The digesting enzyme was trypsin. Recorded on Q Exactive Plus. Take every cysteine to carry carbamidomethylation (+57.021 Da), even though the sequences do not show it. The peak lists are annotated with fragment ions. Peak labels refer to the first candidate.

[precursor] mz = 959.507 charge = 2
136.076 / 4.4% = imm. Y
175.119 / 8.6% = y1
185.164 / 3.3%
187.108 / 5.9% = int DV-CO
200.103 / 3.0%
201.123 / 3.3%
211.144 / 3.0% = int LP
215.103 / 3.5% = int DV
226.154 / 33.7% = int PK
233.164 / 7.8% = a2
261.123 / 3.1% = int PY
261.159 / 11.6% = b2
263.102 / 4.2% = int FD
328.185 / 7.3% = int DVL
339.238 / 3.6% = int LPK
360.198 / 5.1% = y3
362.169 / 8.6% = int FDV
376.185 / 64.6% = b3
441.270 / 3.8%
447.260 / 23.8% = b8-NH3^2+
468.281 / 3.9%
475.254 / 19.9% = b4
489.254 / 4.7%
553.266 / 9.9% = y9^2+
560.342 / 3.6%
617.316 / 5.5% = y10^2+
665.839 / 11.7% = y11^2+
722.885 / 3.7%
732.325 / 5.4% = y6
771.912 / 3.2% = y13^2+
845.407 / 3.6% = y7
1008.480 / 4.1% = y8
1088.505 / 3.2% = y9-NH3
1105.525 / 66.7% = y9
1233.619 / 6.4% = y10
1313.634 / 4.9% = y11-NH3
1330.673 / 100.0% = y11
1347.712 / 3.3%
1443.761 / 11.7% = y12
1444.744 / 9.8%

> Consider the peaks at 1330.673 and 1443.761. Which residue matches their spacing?
Between the peaks lies a gap of 113.088, matching leucine or isoleucine (L/I), for which the residue mass is 113.084.

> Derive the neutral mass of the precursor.
Applying (m/z − 1.00728) × 2 yields 1916.999 Da.

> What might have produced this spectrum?
1) LFDVLPKPYLNEEQGR - near certain

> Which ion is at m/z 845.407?
The ion observed at m/z 845.407 is y7. It represents the last 7 residues (LNEEQGR), charge 1+.

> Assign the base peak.
The ion observed at m/z 1330.673 is y11. It represents the last 11 residues (PKPYLNEEQGR), charge 1+.

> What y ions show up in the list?
y1, y3, y6, y7, y8, y9, y10, y11, y12 and y13.

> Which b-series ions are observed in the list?
b2, b3 and b4.